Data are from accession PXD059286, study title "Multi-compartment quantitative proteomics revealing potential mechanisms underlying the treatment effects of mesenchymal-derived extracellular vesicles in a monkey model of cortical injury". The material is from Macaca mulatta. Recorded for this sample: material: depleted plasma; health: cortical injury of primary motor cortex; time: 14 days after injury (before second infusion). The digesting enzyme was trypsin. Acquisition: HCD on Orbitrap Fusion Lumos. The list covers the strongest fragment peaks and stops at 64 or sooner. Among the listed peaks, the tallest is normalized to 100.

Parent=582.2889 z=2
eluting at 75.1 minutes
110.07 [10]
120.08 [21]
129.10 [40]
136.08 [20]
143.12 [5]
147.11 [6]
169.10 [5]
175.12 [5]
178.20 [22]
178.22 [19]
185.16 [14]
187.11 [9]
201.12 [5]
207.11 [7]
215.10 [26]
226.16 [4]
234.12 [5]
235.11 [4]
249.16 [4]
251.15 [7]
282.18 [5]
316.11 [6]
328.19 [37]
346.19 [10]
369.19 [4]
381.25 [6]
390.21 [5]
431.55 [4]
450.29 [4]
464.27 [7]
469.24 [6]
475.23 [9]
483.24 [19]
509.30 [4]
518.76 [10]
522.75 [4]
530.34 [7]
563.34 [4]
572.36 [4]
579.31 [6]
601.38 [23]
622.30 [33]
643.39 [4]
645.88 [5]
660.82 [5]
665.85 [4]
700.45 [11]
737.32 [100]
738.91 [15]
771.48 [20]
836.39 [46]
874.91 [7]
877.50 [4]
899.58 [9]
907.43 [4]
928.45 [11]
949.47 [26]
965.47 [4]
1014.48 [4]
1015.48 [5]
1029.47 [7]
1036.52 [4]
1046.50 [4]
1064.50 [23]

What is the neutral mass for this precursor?
With 1.00728 as the proton mass, (m/z − 1.00728) × 2 = 1162.563 Da.

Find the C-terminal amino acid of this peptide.
Arginine [R].

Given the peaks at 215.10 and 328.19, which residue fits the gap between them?
Measured gap 113.09 versus residue mass 113.08: a match to leucine or isoleucine (L/I).

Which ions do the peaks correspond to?
y1 = 175.12; y3 = 346.19; y4 = 475.23; y5 = 622.30; y6 = 737.32; y7 = 836.39; y8 = 949.47; y9 = 1064.50; b2 = 215.10; b3 = 328.19; y9-18 = 1046.50; a2 = 187.11; immonium F = 120.08

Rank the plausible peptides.
VDLVDFEGNR, 99%

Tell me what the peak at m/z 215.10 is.
m/z 215.10 is assigned as b2, that is, the first 2 residues (VD), charge 1+.